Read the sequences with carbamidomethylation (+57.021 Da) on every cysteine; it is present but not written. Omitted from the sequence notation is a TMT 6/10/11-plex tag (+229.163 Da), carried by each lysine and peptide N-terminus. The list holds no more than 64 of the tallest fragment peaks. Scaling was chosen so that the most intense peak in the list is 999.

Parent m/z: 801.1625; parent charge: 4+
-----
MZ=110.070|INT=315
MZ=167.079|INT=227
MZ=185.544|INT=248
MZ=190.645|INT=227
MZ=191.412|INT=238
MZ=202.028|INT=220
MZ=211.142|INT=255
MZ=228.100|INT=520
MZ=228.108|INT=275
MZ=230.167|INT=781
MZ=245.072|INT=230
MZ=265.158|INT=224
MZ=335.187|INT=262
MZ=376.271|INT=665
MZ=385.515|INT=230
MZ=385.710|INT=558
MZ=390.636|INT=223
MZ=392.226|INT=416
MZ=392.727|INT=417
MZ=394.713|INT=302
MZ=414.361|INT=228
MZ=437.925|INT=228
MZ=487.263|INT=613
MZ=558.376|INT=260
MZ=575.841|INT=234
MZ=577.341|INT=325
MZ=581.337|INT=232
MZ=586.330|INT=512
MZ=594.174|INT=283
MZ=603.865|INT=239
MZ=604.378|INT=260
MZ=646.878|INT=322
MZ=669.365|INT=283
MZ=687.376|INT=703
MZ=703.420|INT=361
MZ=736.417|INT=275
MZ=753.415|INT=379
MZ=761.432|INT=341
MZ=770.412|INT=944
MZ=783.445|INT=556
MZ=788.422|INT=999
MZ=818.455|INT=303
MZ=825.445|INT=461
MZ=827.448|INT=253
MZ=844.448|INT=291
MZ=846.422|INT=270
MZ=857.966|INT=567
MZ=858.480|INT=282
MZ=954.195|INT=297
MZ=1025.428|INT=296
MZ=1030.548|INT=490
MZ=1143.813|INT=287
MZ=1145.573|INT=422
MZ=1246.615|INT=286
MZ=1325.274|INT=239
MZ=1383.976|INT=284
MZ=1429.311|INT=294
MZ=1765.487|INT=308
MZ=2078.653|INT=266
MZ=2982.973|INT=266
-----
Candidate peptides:
- EQVTTLEDTLEEDIKTM[Oxidation]EM[Oxidation]VK (confidence 0.90)
Modified residues: oxidation on M17 and oxidation on M19
Molecular formula: C128[13C]12H236N27[15N]3O49S2
Theoretical neutral mass: 3200.6652 Da
Cleavages seen: 8 of 20
Protein match: Nesprin-1 (Syne1, Q6ZWR6)
Position in protein: 1423-1443
Species: Mus musculus
Precursor neutral mass: 3200.621 Da
Order not shown by the fragments: E1-Q2, L6-E7, L10-V20
Interpreted peaks:
-----
MZ=110.070|INT=315 n/a
MZ=167.079|INT=227 n/a
MZ=185.544|INT=248 n/a
MZ=190.645|INT=227 n/a
MZ=191.412|INT=238 n/a
MZ=202.028|INT=220 n/a
MZ=211.142|INT=255 n/a
MZ=228.100|INT=520 n/a
MZ=228.108|INT=275 n/a
MZ=230.167|INT=781 intact tag
MZ=245.072|INT=230 n/a
MZ=265.158|INT=224 n/a
MZ=335.187|INT=262 n/a
MZ=376.271|INT=665 y(1)
MZ=385.515|INT=230 n/a
MZ=385.710|INT=558 n/a
MZ=390.636|INT=223 n/a
MZ=392.226|INT=416 n/a
MZ=392.727|INT=417 n/a
MZ=394.713|INT=302 n/a
MZ=414.361|INT=228 n/a
MZ=437.925|INT=228 n/a
MZ=487.263|INT=613 b(2)
MZ=558.376|INT=260 y(3)-CH4SO
MZ=575.841|INT=234 n/a
MZ=577.341|INT=325 n/a
MZ=581.337|INT=232 n/a
MZ=586.330|INT=512 b(3)
MZ=594.174|INT=283 n/a
MZ=603.865|INT=239 n/a
MZ=604.378|INT=260 n/a
MZ=646.878|INT=322 n/a
MZ=669.365|INT=283 b(4)-H2O
MZ=687.376|INT=703 b(4)
MZ=703.420|INT=361 n/a
MZ=736.417|INT=275 n/a
MZ=753.415|INT=379 n/a
MZ=761.432|INT=341 n/a
MZ=770.412|INT=944 b(5)-H2O
MZ=783.445|INT=556 n/a
MZ=788.422|INT=999 b(5)
MZ=818.455|INT=303 n/a
MZ=825.445|INT=461 n/a
MZ=827.448|INT=253 n/a
MZ=844.448|INT=291 n/a
MZ=846.422|INT=270 n/a
MZ=857.966|INT=567 n/a
MZ=858.480|INT=282 n/a
MZ=954.195|INT=297 n/a
MZ=1025.428|INT=296 n/a
MZ=1030.548|INT=490 b(7)
MZ=1143.813|INT=287 n/a
MZ=1145.573|INT=422 b(8)
MZ=1246.615|INT=286 b(9)
MZ=1325.274|INT=239 n/a
MZ=1383.976|INT=284 n/a
MZ=1429.311|INT=294 n/a
MZ=1765.487|INT=308 n/a
MZ=2078.653|INT=266 n/a
MZ=2982.973|INT=266 n/a
-----

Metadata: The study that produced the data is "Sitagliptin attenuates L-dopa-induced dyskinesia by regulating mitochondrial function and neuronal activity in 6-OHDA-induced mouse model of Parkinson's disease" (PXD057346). The biological material was derived from Mus musculus. The study tests whether sitagliptin, an antidiabetic drug, reduces L-dopa-induced dyskinesia in a mouse model of Parkinson's disease made by unilateral 6-OHDA lesion. Lesioned mice received L-dopa with vehicle or with sitagliptin for 11 days, and striatal proteomes were compared by TMT 11-plex labelling with high-pH fractionation. Experimental condition: run type: fraction series; material: striatum; mixed conditions: vehicle + L-dopa and sitagliptin + L-dopa; fraction: fraction 01. Digested with trypsin. Instrument and fragmentation method: Orbitrap Exploris 240, HCD.